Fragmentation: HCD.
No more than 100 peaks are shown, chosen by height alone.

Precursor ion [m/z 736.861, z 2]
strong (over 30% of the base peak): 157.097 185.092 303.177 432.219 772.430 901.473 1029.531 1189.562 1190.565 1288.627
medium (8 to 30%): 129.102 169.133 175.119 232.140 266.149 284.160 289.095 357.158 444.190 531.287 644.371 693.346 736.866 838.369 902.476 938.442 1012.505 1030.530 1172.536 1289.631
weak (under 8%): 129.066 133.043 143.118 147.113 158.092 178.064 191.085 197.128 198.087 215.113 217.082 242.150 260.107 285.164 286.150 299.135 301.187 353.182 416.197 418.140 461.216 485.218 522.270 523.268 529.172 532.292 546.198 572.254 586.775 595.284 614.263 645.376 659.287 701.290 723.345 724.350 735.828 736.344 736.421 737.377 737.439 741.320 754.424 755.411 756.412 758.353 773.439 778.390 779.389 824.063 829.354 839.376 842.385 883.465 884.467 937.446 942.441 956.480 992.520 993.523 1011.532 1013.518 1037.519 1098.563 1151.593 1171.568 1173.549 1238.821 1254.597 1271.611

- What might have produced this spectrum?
  1) SPVC[+57.0215]QEQLVEAGR, probability 0.99

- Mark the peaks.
  y(10)+ (1189.562) | b(2)+ (185.092) | y(9)+ (1029.531) | y(8)+ (901.473) | a(2)+ (157.097) | y(10)+ isotope (1190.565) | y(7)+ (772.430) | y(3)+ (303.177) | y(11)+ (1288.627) | y(4)+ (432.219) | b(3)+ (284.160) | y(5)+ (531.287) | y(6)+ (644.371) | b(3)-H2O+ (266.149) | y(1)+ (175.119) | int PV-CO (169.133) | b(4)+ (444.190) | y(12)++ (693.346) | y(9)-NH3+ (1012.505) | y(2)+ (232.140) | y(9)+ isotope (1030.530) | y(8)+ isotope (902.476) | y(10)-NH3+ (1172.536) | y(11)+ isotope (1289.631) | int PVC[+57.0215] (357.158) | int C[+57.0215]Q (289.095) | precursor++ (736.866) | b(6)+ (701.290) | int PV (197.128) | int C[+57.0215]QE (418.140) | C(cam) immonium (133.043) | y(7)+ isotope (773.439) | a(4)+ (416.197) | y(8)-H2O+ (883.465) | y(3)-NH3+ (286.150) | y(1)-NH3+ (158.092) | y(7)-H2O+ (754.424) | y(6)+ isotope (645.376) | int VC[+57.0215] (260.107) | y(2)-NH3+ (215.113) | y(5)+ isotope (532.292) | int AG (129.066) | b(8)+ (942.441) | y(9)-NH3+ isotope (1013.518) | y(10)-NH3++ (586.775) | y(10)-NH3+ isotope (1173.549) | int PVC[+57.0215]Q (485.218) | b(5)+ (572.254) | y(10)++ (595.284) | int C[+57.0215]QEQ (546.198) | y(3)-H2O+ (285.164) | y(8)-H2O+ isotope (884.467) | y(11)-NH3+ (1271.611) | int PVC[+57.0215]QE (614.263) | b(7)+ (829.354) | int QL (242.150)

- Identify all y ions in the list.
  y1, y2, y3, y4, y5, y6, y7, y8, y9, y10, y11 and y12.

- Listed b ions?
  b2, b3, b4, b5, b6, b7 and b8.